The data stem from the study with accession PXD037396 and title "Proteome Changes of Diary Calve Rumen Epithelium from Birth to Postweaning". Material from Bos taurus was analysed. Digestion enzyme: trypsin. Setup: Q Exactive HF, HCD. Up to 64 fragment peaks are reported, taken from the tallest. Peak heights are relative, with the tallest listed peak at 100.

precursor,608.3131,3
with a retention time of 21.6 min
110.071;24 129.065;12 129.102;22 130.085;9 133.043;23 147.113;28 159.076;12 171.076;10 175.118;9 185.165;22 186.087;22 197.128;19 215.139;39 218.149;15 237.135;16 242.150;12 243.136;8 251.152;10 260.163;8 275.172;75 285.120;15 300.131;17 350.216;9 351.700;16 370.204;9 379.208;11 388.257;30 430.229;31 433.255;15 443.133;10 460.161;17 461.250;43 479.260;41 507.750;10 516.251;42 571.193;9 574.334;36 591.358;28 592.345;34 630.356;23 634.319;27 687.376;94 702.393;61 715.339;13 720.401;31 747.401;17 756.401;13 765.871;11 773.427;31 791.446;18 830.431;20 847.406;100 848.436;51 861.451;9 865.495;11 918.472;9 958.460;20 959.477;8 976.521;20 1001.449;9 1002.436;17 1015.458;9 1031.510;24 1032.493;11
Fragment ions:
mz,ion
110.071,immonium H
129.065,internal AG
129.102,y1-H2O+
130.085,y1-NH3+
133.043,immonium C(cam)
147.113,y1+
186.087,internal GQ
215.139,a2+
218.149,y2+
237.135,internal VH
242.150,internal LQ
243.136,b2+
251.152,internal HL
275.172,y3+
300.131,internal GNQ
350.216,internal IVH
351.700,b6-H2O++
379.208,internal HLQ
388.257,y4+
460.161,internal QC(+57.02)GN
461.250,b4-H2O+
479.260,b4+
574.334,b5-H2O+
592.345,b5+
630.356,y6+
687.376,y7+
702.393,b6-H2O+
720.401,b6+
765.871,b14-H2O++
773.427,b7-H2O+
791.446,b7+
847.406,y8+
959.477,b9-NH3+
976.521,b9+
1015.458,y10-NH3+
1032.493,y10+
Peptide call: EIVHLQAGQC(+57.02)GNQIGAK, 0.50; alternatively EIVHIQAGQC(+57.02)GNQIGAK, 0.50
The I/L forms fit the peaks equally well.
Observed mass: 1821.917 Da